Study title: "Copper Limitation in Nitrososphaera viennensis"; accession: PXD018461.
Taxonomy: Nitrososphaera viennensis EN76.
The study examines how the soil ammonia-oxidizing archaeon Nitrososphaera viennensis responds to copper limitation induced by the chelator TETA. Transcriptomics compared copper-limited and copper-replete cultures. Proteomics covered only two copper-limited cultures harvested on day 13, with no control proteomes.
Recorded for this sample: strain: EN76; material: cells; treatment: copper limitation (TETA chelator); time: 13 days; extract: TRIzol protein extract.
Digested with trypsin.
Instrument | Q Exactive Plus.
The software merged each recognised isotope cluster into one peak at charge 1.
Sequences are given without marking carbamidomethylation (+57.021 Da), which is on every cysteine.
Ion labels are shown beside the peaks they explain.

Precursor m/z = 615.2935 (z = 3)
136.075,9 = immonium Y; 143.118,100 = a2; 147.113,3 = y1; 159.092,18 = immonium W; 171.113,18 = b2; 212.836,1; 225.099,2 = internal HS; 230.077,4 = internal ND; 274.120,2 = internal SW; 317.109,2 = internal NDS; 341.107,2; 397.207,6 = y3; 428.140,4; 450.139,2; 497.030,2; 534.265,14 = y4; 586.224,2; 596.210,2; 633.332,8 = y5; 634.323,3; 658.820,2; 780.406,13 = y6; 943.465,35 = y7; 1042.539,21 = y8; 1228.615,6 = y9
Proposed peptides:
  GIENDSWVYFVHSYK - 0.99
Formula: C87H118N20O25 | Share of listed intensity explained: 93% | Bond coverage: 9 of 14 | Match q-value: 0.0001 | Protein: Imidazole glycerol phosphate synthase subunit HisH (hisH, A0A060HMA7) | Protein's organism: Nitrososphaera viennensis